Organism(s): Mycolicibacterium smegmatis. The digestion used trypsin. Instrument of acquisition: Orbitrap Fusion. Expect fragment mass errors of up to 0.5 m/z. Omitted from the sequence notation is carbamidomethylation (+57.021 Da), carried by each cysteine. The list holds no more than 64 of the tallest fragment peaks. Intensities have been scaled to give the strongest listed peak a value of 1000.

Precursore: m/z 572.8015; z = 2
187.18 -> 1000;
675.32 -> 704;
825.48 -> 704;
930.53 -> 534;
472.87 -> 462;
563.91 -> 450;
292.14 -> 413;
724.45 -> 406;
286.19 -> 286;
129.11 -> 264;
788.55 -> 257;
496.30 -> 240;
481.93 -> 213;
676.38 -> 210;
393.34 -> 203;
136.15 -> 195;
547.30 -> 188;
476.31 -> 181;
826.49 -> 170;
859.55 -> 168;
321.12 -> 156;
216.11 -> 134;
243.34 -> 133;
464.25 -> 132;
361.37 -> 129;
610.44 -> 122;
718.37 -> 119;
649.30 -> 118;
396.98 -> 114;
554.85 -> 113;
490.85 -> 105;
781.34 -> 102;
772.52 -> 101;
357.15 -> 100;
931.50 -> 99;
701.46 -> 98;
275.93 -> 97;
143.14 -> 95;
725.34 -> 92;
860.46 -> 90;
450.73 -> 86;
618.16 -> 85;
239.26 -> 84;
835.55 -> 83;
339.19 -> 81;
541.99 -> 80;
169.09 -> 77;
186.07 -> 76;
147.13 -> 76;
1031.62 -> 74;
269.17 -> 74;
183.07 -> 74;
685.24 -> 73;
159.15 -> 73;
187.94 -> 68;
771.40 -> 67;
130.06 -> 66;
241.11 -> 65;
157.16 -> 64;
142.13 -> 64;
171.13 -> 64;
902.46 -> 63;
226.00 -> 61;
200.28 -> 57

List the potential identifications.
1. TIAALGAGEEGR	very high, 99%

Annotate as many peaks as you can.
[(187.18, "a2"), (675.32, "y7"), (930.53, "y10"), (563.91, "precursor-H2O++"), (286.19, "b3"), (788.55, "y8"), (676.38, "y7 13C"), (547.30, "y5"), (859.55, "y9"), (361.37, "y3"), (357.15, "b4"), (931.50, "y10 13C"), (860.46, "y9 13C"), (339.19, "b4-H2O"), (269.17, "b3-NH3"), (771.40, "y8-NH3"), (157.16, "y1-H2O")]